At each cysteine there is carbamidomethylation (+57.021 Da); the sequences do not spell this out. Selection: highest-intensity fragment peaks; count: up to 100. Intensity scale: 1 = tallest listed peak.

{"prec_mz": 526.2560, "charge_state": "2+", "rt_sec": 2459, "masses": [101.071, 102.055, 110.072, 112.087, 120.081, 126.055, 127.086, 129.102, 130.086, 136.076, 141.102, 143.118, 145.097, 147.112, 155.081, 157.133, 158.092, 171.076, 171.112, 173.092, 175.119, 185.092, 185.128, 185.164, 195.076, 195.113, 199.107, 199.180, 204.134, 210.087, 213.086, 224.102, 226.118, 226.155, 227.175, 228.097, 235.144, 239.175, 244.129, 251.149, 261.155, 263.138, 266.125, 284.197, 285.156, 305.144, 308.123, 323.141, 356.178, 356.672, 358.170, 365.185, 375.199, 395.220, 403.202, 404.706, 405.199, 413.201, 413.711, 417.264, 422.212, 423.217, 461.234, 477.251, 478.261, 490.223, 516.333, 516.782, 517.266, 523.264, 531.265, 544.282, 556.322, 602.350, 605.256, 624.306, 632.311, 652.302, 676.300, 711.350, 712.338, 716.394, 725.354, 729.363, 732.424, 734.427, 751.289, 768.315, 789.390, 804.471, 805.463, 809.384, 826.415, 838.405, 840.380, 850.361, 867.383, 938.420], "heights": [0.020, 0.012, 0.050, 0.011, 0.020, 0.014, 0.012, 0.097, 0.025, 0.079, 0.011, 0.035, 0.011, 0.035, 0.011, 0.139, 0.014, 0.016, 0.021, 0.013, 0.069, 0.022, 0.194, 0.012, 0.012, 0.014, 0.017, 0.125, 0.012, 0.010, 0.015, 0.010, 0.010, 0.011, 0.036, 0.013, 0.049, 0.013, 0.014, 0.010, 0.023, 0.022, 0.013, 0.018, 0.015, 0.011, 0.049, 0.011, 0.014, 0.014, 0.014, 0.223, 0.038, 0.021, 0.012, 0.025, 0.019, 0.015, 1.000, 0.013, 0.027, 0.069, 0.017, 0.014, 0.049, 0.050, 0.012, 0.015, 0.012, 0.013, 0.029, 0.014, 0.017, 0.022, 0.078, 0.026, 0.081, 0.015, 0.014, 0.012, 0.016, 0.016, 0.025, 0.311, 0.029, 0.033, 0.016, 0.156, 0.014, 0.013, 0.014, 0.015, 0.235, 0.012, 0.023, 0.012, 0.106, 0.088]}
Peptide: IAVYDDNNK
Confidence in the match: 99%
Molecular formula: C45H70N12O17; Theoretical neutral mass: 1050.4982 Da; Bond coverage: 8 of 8; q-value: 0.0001; Source protein: 1-phosphatidylinositol 4,5-bisphosphate phosphodiesterase (Plcb4, Q91UZ1); Protein positions: 772-780; Protein's organism: Mus musculus; Measured neutral mass: 1050.497 Da
Peak identities:
185.128 → b2
768.315 → y6
157.133 → a2
867.383 → y7
129.102 → y1-H2O
938.420 → y8
136.076 → imm Y
605.256 → y5
490.223 → y4
375.199 → y3
147.112 → y1
130.086 → y1-NH3
261.155 → y2
284.197 → b3
751.289 → y6-NH3
244.129 → y2-NH3
358.170 → y3-NH3
850.361 → y7-NH3
Looks chimeric with: LLPPTQNNR (2+, m/z 526.80): y1 175.119, b2 227.175, y3 403.202, y4 531.265, y5 632.311, y6 729.363, y7 826.415

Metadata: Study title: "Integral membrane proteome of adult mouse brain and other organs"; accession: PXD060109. Derived from Mus musculus. Experimental condition: genotype: wild type; material: bladder; extract: integral membrane fraction (carbonate-extracted); time: adult. Proteins were subjected to digestion with trypsin.